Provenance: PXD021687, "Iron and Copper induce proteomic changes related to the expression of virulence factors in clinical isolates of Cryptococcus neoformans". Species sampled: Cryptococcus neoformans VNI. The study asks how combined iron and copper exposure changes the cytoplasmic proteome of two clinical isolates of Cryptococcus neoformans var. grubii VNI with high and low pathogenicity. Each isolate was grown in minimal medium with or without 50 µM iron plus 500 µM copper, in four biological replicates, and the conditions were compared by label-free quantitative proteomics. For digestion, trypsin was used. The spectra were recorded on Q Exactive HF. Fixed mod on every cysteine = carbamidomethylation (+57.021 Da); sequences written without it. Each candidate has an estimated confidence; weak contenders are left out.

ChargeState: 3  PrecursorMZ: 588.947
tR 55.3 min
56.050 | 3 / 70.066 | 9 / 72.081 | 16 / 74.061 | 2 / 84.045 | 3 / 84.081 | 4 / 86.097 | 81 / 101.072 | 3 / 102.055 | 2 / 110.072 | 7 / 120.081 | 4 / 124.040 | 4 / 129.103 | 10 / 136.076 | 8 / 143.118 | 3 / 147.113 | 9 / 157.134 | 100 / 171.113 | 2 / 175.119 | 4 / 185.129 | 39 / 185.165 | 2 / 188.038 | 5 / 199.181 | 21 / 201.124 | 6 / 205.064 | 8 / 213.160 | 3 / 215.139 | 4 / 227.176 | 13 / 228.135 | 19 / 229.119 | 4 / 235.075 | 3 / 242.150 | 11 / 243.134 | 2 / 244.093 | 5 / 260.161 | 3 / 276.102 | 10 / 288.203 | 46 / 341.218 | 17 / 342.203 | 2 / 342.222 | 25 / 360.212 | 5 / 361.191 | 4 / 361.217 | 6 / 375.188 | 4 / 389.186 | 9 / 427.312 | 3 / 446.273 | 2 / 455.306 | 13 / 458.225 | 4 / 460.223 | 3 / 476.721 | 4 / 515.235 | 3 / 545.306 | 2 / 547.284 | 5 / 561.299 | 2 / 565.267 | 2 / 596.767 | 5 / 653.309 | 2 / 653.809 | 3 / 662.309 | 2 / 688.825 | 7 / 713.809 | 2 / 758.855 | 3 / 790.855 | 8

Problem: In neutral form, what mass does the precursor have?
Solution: By the relation M = (m/z − 1.00728) × 3, M is 1763.819 Da.

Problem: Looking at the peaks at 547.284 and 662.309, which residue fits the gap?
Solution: Delta = 115.025; match: aspartate (D) (residue mass 115.027).

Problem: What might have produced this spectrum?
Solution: ALGM[+15.9949]AIYHTEDGSDLR
Chance of being right: 99%

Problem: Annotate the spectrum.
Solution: 175.119 y(1)+, 288.203 y(2)+, 547.284 y(5)+, 662.309 y(6)+, 515.235 y(9)++, 596.767 y(10)++, 653.309 y(11)++, 688.825 y(12)++, 790.855 y(14)++, 565.267 y(15)+++, 185.129 b(2)+, 242.150 b(3)+, 389.186 b(4)+, 460.223 b(5)+, 758.855 y(14)-CH4SO++, 157.134 a(2)+, 361.191 a(4)+, 143.118 int. LG-CO, 171.113 int. LG, 201.124 int. DL-CO, 205.064 int. GM[+15.9949], 229.119 int. DL, 276.102 int. GM[+15.9949]A, 74.061 Imm-T, 84.045 Imm-E-H2O, 86.097 Imm-L/I, 102.055 Imm-E, 110.072 Imm-H, 136.076 Imm-Y, 653.809 y(11)++ M+1